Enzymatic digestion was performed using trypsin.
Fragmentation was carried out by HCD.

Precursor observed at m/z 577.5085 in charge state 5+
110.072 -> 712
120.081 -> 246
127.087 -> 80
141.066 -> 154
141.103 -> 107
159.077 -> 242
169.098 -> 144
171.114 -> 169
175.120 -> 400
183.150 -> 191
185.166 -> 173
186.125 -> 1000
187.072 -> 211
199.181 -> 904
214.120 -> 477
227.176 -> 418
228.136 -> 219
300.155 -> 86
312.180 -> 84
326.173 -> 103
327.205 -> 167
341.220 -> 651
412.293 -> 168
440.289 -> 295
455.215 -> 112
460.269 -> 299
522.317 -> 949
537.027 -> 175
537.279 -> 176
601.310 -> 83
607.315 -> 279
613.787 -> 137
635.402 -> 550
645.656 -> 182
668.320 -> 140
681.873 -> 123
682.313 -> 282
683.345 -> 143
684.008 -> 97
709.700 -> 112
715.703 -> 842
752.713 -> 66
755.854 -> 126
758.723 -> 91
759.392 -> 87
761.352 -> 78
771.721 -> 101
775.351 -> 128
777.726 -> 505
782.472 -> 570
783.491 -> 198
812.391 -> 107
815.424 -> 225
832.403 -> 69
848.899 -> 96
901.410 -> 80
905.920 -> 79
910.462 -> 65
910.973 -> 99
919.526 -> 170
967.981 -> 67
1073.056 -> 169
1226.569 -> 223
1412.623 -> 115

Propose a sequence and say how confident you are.
IINVIGEPIDERGDINTDHFLPIHR [high, 99%]

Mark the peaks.
immonium H 110.072, immonium F 120.081, internal GE-CO 159.077, internal IG 171.114, y1 175.120, internal NV-CO 186.125, internal GE 187.072, a2 199.181, internal NV 214.120, b2 227.176, internal IN 228.136, internal IGE 300.155, y2 312.180, internal PID 326.173, internal INV 327.205, b3 341.220, a4 412.293, b4 440.289, internal EPID 455.215, y7^2 460.269, y4 522.317, y15^3 607.315, y5 635.402, y16^3 645.656, y11^2 681.873, y17^3 683.345, y18^3 715.703, y19^3 758.723, y20^3 777.726, y6 782.472, y21^3 815.424, y15^2 910.462, y7 919.526, y16^2 967.981, y18^2 1073.056